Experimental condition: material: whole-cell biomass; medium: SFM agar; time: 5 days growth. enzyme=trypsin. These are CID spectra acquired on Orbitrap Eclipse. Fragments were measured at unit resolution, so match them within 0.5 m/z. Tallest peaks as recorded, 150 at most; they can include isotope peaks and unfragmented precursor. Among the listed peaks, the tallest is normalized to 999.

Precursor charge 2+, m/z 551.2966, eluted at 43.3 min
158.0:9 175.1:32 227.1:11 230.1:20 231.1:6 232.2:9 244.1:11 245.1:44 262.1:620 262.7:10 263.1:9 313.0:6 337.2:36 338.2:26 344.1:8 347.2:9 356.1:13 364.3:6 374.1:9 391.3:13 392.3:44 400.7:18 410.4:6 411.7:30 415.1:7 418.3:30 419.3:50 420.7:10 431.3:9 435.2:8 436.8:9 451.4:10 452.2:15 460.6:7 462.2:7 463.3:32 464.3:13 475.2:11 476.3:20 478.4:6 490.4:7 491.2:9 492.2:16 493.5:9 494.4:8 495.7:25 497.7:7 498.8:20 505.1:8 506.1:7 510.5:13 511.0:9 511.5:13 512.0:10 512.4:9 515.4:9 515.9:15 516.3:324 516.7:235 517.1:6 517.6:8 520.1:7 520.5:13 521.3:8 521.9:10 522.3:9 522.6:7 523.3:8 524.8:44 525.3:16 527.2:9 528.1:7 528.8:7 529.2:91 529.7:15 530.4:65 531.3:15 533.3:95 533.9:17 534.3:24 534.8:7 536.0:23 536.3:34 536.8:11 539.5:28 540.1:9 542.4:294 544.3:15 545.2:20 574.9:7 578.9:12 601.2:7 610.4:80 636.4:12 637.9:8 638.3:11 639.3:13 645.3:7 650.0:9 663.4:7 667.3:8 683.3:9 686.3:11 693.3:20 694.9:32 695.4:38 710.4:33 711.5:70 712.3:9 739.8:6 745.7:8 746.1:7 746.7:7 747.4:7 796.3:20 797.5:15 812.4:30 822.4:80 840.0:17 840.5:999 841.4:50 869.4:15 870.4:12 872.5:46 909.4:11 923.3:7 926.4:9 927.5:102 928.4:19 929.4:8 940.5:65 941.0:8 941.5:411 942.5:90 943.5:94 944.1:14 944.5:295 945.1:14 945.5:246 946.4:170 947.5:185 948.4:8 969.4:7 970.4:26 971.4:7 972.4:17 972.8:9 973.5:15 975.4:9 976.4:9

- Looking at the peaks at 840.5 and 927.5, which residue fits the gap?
  Observed difference: 87.0. Matching residue: serine (S). Residue mass: 87.0.

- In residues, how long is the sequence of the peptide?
  Peptide length = 7 residues.

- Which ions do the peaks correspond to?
  175.1: y1 +R, 262.1: y2 +S, 710.4: y6, 392.3: b1 +(+304.21)-S, 463.3: b2 +A, 610.4: b3 +F, 711.5: b4 +T, 840.5: b5 +E, 927.5: b6 +S, 245.1: y2-NH3, 822.4: b5-H2O, 812.4: a5, 542.4: precursor-H2O(2+), 464.3: b2 M+1, 841.4: b5 M+1, 928.4: b6 M+1

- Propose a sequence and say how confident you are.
  (+304.21)-SAFTESR
Confidence in the match: very strong, 99%

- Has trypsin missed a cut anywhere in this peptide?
  It has none.

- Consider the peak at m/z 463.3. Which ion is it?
  The m/z 463.3 peak is b2, meaning the first 2 residues (SA), charge 1+.

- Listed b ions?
  b1, b2, b3, b4, b5 and b6.